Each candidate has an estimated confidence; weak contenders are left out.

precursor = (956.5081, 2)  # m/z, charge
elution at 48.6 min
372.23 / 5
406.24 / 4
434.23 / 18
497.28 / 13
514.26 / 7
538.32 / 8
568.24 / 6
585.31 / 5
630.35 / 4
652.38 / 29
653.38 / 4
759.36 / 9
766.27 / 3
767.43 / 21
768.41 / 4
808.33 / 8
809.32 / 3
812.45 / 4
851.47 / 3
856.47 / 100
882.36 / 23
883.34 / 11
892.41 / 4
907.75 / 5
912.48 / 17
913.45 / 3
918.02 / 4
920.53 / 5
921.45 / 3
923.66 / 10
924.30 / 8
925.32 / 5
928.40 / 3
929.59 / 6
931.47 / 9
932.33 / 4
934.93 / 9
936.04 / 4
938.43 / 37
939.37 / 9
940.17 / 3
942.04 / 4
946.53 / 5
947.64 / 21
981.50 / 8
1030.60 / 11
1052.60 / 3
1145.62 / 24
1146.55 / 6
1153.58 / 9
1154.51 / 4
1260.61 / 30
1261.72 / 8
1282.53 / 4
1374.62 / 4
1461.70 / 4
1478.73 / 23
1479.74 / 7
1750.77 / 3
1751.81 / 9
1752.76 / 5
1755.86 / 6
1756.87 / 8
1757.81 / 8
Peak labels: 538.32 -> y2 +SK[TMTpro] | 652.38 -> y3 +N | 767.43 -> y4 +N[Deamidated] | 882.36 -> y5 +D | 981.50 -> y6 +V | 1052.60 -> y7 +A | 1153.58 -> y8 +T | 1282.53 -> y9 +E | 1478.73 -> y11 +PV | 434.23 -> b1 +[TMTpro]-E | 630.35 -> b3 +PV | 759.36 -> b4 +E | 931.47 -> b6 +TA | 1030.60 -> b7 +V | 1145.62 -> b8 +D | 1260.61 -> b9 +N[Deamidated] | 1374.62 -> b10 +N | 568.24 -> y8-H2O++ | 514.26 -> b2-NH3 | 406.24 -> a1 | 947.64 -> precursor-H2O++ | 653.38 -> y3 13C | 768.41 -> y4 13C | 883.34 -> y5 13C | 932.33 -> b6 13C | 1146.55 -> b8 13C | 1154.51 -> y8 13C | 1261.72 -> b9 13C | 1479.74 -> y11 13C
Peptide matches:
1. [TMTpro]-EPVETAVDN[Deamidated]NSK[TMTpro], probability 95%
Modified residues: a TMTpro tag on the N-terminus, deamidation on N9 and a TMTpro tag on K12 | Share of listed intensity explained: 49% | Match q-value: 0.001 | Protein match: Anamorsin (CIAPIN1, Q6FI81) | Location: 97-108 | Precursor neutral mass: 1911.002 Da

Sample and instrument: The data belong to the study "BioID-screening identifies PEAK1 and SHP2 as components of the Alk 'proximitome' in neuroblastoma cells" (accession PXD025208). Species sampled: Homo sapiens. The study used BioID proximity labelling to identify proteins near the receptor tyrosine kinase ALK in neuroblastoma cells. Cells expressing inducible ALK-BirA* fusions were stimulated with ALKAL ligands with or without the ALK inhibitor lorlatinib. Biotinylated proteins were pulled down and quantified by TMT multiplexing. The sample: strain: neuroblastoma cell line expressing inducible ALK-BirA*; material: cells; extract: streptavidin pull-down of biotinylated proteins. Proteolysis was carried out with trypsin. Instrument: Orbitrap Fusion Lumos (fragmentation by CID). Fragment tolerance: 0.5 m/z.